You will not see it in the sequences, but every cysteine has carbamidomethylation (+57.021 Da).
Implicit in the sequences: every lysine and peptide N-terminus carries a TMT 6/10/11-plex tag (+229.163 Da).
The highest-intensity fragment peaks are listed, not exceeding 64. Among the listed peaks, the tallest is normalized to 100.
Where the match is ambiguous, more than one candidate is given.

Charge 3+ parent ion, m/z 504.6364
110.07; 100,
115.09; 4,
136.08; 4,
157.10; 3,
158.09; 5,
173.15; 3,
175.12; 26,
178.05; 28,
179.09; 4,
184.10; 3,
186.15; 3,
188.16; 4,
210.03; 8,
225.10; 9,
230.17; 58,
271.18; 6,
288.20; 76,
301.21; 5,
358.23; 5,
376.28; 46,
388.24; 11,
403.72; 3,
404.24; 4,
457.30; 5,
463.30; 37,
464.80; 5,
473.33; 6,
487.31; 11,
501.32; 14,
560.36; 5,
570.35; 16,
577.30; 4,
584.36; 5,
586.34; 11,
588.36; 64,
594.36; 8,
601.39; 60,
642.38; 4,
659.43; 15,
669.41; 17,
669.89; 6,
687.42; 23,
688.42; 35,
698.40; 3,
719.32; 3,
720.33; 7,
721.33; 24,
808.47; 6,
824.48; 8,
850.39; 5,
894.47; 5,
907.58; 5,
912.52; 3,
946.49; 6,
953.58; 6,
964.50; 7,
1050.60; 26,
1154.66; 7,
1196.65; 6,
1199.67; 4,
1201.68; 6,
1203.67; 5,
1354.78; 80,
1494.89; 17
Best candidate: ASISVHSPQK (confidence 0.99)
Molecular formula: C61[13C]8H116N16[15N]2O19
Mass error: +0.0 ppm
Matched intensity: 51%
Cleavages seen: 8 of 9
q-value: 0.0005
Protein: A-kinase anchor protein 10, mitochondrial (AKAP10, O43572)
Observed mass: 1510.887 Da
Stretches of unproven order: P8-Q9
Ions assigned: 110.07 -> H immonium; 225.10 -> int HS; 230.17 -> intact tag; 301.21 -> b1+; 376.28 -> y1+; 388.24 -> b2+; 404.24 -> y5-H2O++; 473.33 -> a3+; 487.31 -> y2-NH3+; 501.32 -> b3+; 560.36 -> a4+; 570.35 -> b4-H2O+; 584.36 -> y3-NH3+; 588.36 -> b4+; 601.39 -> y3+; 659.43 -> a5+; 669.41 -> b5-H2O+; 687.42 -> b5+; 688.42 -> y4+; 824.48 -> b6+

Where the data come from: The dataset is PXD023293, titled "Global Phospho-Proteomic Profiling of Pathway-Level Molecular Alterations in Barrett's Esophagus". The specimen is from Homo sapiens. The sample: material: esophageal biopsy; multiplexed: Barrett's esophagus, paired adjacent normal and non-Barrett's control biopsies. Enzyme: trypsin. Spectrometer: Q Exactive HF-X. The software merged each recognised isotope cluster into one peak at charge 1.